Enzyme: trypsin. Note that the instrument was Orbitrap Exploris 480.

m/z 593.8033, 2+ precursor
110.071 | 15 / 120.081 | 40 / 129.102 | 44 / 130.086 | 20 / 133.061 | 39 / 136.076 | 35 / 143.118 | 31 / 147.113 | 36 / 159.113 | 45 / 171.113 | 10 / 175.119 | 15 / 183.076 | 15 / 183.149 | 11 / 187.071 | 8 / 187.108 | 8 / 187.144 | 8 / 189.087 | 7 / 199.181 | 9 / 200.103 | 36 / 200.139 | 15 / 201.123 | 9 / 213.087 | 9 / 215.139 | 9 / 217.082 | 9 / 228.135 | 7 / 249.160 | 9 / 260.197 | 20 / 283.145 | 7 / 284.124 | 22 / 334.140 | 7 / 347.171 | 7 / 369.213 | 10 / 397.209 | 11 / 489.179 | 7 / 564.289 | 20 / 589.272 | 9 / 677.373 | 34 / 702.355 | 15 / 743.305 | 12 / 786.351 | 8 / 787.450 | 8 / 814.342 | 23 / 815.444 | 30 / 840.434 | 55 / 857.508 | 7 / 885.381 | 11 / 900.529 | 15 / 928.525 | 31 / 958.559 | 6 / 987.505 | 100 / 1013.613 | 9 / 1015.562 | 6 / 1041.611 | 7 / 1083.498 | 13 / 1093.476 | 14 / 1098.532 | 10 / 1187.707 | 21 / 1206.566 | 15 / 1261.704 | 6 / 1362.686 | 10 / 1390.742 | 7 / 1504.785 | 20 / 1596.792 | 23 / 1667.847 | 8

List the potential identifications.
{"AQFYIQNFR": 0.99}

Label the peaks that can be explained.
| m/z | ion |
|---|---|
| 987.505 | y7 |
| 840.434 | y6 |
| 120.081 | imm. F |
| 200.103 | b2 |
| 136.076 | imm. Y |
| 677.373 | y5 |
| 564.289 | y4 |
| 183.076 | b2-NH3 |
| 175.119 | y1 |
| 1098.532 | y8-NH3 |
| 347.171 | b3 |